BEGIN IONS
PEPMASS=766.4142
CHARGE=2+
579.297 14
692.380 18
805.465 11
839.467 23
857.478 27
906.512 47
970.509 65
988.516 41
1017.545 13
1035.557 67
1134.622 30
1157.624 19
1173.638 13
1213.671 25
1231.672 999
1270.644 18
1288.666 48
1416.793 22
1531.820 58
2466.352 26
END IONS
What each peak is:
y5: 579.297
y6: 692.380
y7: 805.465
y8: 906.512
y9-H2O: 1017.545
y9: 1035.557
y10: 1134.622
b11: 1157.624
y11-H2O: 1213.671
y11: 1231.672
b12-H2O: 1270.644
b12: 1288.666
y13: 1416.793
prec: 1531.820
Best match: DGKPVETLIGFMPK [0.99]
Modified residues: none
Molecular formula: C70H114N16O20S
Calculated monoisotopic mass: 1530.8116 Da
Precursor error: +1.5 ppm
Matched intensity: 88%
Bond coverage: 10 of 13
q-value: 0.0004
Source protein: Thioredoxin (trxA, Q186P6)
Protein positions: 81-94
Measured neutral mass: 1530.814 Da

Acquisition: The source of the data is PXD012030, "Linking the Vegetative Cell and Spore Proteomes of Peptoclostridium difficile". Organism of origin: Clostridioides difficile 630. Bead-beating lysis, reduction/alkylation, Lys-C/trypsin digestion, C18 desalting, ZIC-HILIC fractionation into 10 fractions; nanoLC C18 (120 min gradient) on Apex Ultra 7 T FT-ICR, data-dependent MS/MS; 15N metabolic labelling of vegetative cells. Conditions of this sample: strain: 630; method: 15N metabolic labelling; ZIC-HILIC fractionation; nanoLC FT-ICR MS/MS. Digest: trypsin.